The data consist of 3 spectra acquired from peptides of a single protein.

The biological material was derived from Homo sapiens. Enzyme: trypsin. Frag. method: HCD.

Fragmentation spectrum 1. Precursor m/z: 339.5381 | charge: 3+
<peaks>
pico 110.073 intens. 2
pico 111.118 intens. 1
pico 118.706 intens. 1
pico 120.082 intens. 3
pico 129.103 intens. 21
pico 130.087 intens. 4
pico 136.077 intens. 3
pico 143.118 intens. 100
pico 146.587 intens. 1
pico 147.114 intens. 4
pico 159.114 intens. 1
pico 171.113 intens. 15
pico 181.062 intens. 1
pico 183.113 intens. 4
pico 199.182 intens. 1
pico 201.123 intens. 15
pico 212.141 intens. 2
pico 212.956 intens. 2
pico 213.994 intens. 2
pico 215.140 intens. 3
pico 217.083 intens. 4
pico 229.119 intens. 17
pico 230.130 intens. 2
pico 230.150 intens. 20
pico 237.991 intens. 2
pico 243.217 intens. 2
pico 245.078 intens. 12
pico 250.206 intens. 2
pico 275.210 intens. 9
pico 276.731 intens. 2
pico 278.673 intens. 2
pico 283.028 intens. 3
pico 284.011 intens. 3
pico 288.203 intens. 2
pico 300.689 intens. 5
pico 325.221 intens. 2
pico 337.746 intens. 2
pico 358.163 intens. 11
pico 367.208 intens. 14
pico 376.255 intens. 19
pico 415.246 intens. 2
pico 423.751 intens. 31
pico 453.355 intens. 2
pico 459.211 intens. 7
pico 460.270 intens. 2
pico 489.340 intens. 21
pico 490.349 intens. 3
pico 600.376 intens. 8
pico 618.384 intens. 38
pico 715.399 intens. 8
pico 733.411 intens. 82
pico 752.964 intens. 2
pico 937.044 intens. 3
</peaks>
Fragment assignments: 147.114 y1 +K, 275.210 y2 +K, 376.255 y3 +T, 489.340 y4 +I, 618.384 y5 +E, 733.411 y6 +D, 367.208 y6++, 423.751 y7++ +I, 171.113 b2 +GL, 129.103 y1-H2O, 130.087 y1-NH3, 600.376 y5-H2O, 300.689 y5-H2O++, 715.399 y6-H2O, 143.118 a2, 201.123 internal-ID-CO, 212.141 internal-TK-H2O, 215.140 internal-IT, 217.083 internal-DE-CO, 229.119 internal-ID, 230.150 internal-TK, 245.078 internal-DE, 358.163 internal-IDE, 459.211 internal-DEIT
First choice: GLIDEITKK (99%)

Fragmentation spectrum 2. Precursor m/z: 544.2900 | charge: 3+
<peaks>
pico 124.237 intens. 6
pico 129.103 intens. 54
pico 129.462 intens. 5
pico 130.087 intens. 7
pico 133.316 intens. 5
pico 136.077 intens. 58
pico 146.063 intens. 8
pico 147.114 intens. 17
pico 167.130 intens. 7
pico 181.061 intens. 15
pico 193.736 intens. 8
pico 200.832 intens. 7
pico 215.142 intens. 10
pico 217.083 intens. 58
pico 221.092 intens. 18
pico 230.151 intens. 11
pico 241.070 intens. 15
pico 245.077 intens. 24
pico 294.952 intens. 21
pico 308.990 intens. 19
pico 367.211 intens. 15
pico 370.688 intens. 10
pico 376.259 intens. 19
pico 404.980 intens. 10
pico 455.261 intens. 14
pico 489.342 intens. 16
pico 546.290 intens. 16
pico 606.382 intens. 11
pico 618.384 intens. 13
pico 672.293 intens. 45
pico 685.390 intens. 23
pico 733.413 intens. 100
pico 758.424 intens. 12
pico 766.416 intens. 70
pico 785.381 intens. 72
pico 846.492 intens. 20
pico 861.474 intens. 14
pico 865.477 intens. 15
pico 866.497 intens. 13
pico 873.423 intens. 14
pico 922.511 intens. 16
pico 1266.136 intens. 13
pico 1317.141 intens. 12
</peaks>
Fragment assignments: 147.114 y1 +K, 376.259 y3 +TK, 489.342 y4 +I, 618.384 y5 +E, 733.413 y6 +D, 367.211 y6++, 846.492 y7 +I, 758.424 y13++, 245.077 b2 +DE, 672.293 b6, 785.381 b7 +L, 129.103 y1-H2O, 130.087 y1-NH3, 685.390 y12-NH3++, 217.083 a2, 215.142 internal-IT, 230.151 internal-TK
First choice: DEQNKGLIDEITKK (90%)

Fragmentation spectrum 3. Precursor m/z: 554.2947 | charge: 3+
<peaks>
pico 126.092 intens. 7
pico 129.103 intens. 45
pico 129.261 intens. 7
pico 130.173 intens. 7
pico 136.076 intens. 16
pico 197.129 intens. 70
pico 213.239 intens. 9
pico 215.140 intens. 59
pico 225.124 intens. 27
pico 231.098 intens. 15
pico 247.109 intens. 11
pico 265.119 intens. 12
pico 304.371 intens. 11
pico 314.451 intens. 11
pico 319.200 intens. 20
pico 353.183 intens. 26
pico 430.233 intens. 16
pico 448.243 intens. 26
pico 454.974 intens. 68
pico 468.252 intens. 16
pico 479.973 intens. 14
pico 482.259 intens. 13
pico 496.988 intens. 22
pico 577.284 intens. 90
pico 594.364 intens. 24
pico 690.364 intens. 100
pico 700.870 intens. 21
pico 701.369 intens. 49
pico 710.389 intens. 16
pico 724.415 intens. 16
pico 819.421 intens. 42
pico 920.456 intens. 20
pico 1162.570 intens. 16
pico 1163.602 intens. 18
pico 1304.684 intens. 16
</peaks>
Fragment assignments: 319.200 y3 +ATK, 448.243 y4 +E, 577.284 y5 +Q[Deamidated], 690.364 y6 +L, 819.421 y7 +E, 920.456 y8 +T, 1162.570 y10 +LE, 129.103 y1-H2O, 430.233 y4-H2O, 700.870 y12-H2O++, 701.369 y12-NH3++, 225.124 b2-H2O, 353.183 b3-H2O, 482.259 b4-NH3, 594.364 b5-H2O, 215.140 a2, 231.098 internal-ET
First choice: EIQKLETELQ[Deamidated]EATK (99%)

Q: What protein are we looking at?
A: N-myc-interactor (NMI, Q13287).

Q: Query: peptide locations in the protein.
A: DEQNKGLIDEITKK (23-36), GLIDEITKK (28-36), EIQKLETELQEATK (43-56).

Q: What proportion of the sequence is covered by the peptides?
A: The coverage comes to 28 of 307 residues, or 9%.